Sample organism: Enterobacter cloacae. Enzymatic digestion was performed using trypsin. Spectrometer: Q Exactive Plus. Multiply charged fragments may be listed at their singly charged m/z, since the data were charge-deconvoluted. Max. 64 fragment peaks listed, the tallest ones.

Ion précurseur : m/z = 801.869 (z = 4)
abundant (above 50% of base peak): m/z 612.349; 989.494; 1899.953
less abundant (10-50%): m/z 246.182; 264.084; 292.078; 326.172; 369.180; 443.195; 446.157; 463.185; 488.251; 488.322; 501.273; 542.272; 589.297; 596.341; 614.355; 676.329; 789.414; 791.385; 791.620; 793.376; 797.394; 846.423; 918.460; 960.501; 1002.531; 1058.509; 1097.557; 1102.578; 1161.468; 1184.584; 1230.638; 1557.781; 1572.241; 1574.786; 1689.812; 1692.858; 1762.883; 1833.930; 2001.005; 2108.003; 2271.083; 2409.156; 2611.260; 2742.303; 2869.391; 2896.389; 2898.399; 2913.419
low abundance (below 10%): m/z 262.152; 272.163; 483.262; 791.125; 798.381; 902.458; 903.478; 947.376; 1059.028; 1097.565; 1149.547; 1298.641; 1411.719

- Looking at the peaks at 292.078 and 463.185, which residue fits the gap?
  They sit 171.107 apart, and that matches lysine (K) with carbamylation (residue mass 171.101).

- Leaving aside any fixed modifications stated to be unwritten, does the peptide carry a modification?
  Yes. Reportable: carbamidomethylation on C1 and carbamylation on K3.

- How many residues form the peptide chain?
  29 amino acid residues.

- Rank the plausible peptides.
  C[Carbamidomethyl]MK[Carbamyl]MAMHGVDTPIDYLNSHGTSTPVGDVK
Reliability: fairly confident
Other contenders: n/a

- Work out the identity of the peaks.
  {"1899.95": "y18", "960.50": "y10", "614.36": "y6", "246.18": "y2", "1574.79": "y15", "1689.81": "y16", "264.08": "a2", "2896.39": "y27-17", "2742.30": "y26", "2001.01": "y19", "1097.56": "y11", "1058.51": "y20^2", "596.34": "y6-18", "369.18": "internal PVGD", "2409.16": "y23", "326.17": "internal PID", "1557.78": "y15-17", "463.19": "b3", "292.08": "b2", "2611.26": "y25", "446.16": "b3-17", "2913.42": "y27", "1184.58": "y12", "1298.64": "y13", "903.48": "y9", "1411.72": "y14"}

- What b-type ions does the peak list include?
  b2 and b3.

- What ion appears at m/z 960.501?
  Assignment for m/z 960.501: y10, i.e. the last 10 residues (GTSTPVGDVK), charge 1+.

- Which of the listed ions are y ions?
  y2, y6, y9, y10, y11, y12, y13, y14, y15, y16, y18, y19, y20, y23, y25, y26 and y27.